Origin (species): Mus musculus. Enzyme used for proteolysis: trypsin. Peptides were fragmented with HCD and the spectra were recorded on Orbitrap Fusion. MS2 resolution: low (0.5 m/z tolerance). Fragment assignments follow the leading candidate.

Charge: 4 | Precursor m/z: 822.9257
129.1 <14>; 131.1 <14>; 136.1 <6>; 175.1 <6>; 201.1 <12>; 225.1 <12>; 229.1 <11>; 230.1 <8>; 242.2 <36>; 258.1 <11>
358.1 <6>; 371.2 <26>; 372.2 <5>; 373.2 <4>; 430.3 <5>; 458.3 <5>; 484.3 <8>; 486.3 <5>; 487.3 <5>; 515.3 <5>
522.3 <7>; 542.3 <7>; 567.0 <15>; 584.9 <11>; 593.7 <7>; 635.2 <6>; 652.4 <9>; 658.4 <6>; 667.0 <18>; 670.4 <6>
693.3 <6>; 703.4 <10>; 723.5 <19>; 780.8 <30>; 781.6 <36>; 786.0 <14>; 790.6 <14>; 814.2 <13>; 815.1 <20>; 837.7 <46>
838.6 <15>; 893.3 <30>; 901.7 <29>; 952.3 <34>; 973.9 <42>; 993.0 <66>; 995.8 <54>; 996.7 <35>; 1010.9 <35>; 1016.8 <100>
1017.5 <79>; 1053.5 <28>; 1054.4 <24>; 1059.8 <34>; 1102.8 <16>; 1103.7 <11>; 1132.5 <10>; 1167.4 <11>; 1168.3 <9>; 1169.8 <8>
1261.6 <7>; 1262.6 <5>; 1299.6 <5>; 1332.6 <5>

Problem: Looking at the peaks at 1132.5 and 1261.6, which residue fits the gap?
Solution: Gap 129.1: glutamate (E), residue mass 129.0.

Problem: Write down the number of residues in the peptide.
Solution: The peptide is 29 residues long.

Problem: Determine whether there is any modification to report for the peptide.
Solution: None.

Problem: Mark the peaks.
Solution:
175.1  y1
225.1  b2-NH3
229.1  y2-NH3
242.2  b2
371.2  b3
372.2  b3 isotope
484.3  b4
487.3  y4
567.0  y10 2+
635.2  y17 3+
667.0  y12 2+
703.4  y6
723.5  y13 2+
780.8  y14 2+
837.7  y15 2+
893.3  y24 3+
901.7  y16 2+
952.3  y17 2+
973.9  y26 3+
995.8  y18 2+
1016.8  y27 3+
1102.8  y20 2+
1132.5  y10
1167.4  y21 2+
1261.6  y11
1262.6  y11 isotope
1299.6  b11
1332.6  y12

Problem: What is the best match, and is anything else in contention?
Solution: IQELQSEKETLSTQLDLAETKAESEQLAR
Assignment confidence: firm